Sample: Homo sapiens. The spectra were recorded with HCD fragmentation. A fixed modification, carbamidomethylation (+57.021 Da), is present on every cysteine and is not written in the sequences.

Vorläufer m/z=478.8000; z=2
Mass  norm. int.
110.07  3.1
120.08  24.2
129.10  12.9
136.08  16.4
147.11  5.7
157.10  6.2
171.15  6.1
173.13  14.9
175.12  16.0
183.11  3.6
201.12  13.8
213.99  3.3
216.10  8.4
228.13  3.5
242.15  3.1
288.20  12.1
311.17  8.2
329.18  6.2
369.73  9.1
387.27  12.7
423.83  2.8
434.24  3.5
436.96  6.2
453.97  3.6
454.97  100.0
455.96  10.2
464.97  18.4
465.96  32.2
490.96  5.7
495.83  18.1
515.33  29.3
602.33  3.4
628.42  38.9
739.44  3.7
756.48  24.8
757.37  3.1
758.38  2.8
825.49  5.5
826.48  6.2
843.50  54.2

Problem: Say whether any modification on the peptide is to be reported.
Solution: Modifications to report: none.

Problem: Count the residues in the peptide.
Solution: Residue count: 8.

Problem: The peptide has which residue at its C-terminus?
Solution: R = arginine.

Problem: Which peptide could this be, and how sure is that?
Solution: ISQLQVLR
Probability: 0.99

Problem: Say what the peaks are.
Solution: 173.13 a(2); 175.12 y(1); 183.11 b(2)-H2O; 201.12 b(2); 216.10 internal SQ; 228.13 internal QV; 242.15 internal QL; 288.20 y(2); 311.17 b(3)-H2O; 329.18 b(3); 387.27 y(3); 515.33 y(4); 628.42 y(5); 739.44 y(6)-NH3; 756.48 y(6); 826.48 y(7)-NH3; 843.50 y(7)

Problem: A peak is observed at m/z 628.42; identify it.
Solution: mz=628.42; ion=y(5); description=the last 5 residues (LQVLR), charge 1+